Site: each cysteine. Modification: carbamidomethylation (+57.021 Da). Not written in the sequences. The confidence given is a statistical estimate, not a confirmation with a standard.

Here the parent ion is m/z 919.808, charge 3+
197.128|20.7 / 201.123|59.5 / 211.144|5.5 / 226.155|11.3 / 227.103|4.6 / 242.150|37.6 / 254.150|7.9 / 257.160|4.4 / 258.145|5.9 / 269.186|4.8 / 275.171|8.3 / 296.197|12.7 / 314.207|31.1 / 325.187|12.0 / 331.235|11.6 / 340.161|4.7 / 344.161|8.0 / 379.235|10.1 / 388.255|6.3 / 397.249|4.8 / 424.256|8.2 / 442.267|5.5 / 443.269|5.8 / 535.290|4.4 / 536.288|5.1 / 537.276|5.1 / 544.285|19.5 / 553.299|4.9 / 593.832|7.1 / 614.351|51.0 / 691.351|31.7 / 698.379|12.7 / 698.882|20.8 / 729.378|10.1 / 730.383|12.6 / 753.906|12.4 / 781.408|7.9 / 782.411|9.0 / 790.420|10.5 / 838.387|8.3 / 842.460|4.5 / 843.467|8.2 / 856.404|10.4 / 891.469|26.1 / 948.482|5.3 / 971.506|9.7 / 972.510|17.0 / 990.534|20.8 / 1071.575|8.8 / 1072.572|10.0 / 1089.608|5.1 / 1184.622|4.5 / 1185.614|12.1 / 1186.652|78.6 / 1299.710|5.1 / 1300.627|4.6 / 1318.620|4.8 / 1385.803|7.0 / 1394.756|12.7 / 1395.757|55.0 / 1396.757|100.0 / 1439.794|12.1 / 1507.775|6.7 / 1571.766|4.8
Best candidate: GPEASIEATPYTTPGVPVVTVFPSGQR
How sure: fairly confident
Chemical formula: C124H193N31O40 | Monoisotopic mass: 2756.4021 Da | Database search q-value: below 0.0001 | Organism: Myxococcus xanthus | Observed mass: 2756.402 Da | Residues the ladder does not order: G1-T9, P10-T13, P14-V16, P23-R27
Identified fragments:
* 254.150 = int. PGV
* 296.197 = int. VPV
* 544.285 = y5
* 593.832 = y11^2+
* 691.351 = y6
* 790.420 = y7
* 838.387 = b9-H2O
* 856.404 = b9
* 891.469 = y8
* 990.534 = y9
* 1072.572 = y10-NH3
* 1089.608 = y10
* 1186.652 = y11
* 1318.620 = b13
* 1439.794 = y14
* 1571.766 = b16

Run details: organism=Myxococcus xanthus DK 1622. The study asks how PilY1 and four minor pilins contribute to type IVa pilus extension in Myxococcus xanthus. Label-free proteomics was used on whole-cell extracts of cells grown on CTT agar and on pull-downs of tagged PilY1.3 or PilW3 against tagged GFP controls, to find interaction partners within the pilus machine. Experimental condition: strain: DK1622 derivative. Cleavage enzyme: trypsin. The data come from Q Exactive.